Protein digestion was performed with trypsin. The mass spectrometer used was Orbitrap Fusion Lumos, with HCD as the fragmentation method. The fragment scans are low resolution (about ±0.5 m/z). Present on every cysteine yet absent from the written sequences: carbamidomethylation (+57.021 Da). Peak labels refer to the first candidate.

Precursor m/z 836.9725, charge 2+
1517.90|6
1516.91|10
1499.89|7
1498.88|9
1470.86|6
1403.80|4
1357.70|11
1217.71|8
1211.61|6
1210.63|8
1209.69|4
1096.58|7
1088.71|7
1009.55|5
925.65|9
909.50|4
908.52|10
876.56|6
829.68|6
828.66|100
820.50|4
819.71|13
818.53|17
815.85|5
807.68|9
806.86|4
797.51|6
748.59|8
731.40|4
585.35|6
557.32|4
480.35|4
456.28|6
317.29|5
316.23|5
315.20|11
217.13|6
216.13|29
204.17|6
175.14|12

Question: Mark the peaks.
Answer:
175.14	y1
456.28	b4
557.32	a5
585.35	b5
731.40	y6-17
748.59	y6
797.51	b7
876.56	y7
908.52	b8-17
909.50	b8-17+i
925.65	b8
1088.71	y9
1217.71	y10
1403.80	y12
1470.86	a13
1498.88	b13
1516.91	y13
1517.90	y13+i

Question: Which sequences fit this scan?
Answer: RLGEELVKPIYAER
Assignment confidence: very strong, 99%
Other contenders: none close

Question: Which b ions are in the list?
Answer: b4, b5, b7, b8 and b13.

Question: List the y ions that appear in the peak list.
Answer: y1, y6, y7, y9, y10, y12 and y13.

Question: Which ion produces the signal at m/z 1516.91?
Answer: For m/z 1516.91, the assignment is y13: the last 13 residues (LGEELVKPIYAER), charge 1+.

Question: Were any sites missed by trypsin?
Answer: The chain stayed uncut after R1, which makes 1.